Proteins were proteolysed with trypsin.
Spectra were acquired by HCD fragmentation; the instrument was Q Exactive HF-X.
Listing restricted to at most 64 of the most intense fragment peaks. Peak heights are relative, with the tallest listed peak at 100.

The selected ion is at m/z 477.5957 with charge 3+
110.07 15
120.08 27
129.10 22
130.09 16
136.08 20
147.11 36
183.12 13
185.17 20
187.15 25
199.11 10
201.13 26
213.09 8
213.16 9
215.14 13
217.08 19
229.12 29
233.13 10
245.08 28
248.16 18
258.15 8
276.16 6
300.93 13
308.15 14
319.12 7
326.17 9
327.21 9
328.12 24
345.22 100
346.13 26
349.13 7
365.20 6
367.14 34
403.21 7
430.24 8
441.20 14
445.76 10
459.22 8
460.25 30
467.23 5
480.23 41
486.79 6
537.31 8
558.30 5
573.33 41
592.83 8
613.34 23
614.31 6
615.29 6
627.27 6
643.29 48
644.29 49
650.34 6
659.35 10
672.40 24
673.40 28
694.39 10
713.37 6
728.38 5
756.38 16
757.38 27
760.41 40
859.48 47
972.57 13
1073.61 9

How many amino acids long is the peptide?
Residue count: 12.

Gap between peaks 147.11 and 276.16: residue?
The distance between the peaks is 129.05, which fits the residue mass of glutamate (E), 129.04.

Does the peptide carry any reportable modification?
None.

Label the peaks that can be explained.
y1 = 147.11; y2 = 276.16; y5 = 613.34; y6 = 760.41; y7 = 859.48; y7^2 = 430.24; y8 = 972.57; y8^2 = 486.79; y9 = 1073.61; y9^2 = 537.31; y11^2 = 659.35; b2 = 229.12; b4 = 459.22; y1-H2O = 129.10; y1-NH3 = 130.09; y2-H2O = 258.15; y10-H2O^2 = 592.83; y11-H2O^2 = 650.34; b4-H2O = 441.20; a2 = 201.13; internal-DET-H2O = 328.12; internal-DET = 346.13; internal-HSLE = 467.23; imm H = 110.07; imm F = 120.08

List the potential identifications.
IDETIVFHSLEK
Confidence: very high, 99%
Another precursor seems to contribute: DNHLYIVIDPTK (3+, m/z 476.60): y2 = 248.16; y3 = 345.22; b3 = 367.14; y4 = 460.25; b4 = 480.23; y5 = 573.33; b5 = 643.29; y6 = 672.40; b6 = 756.38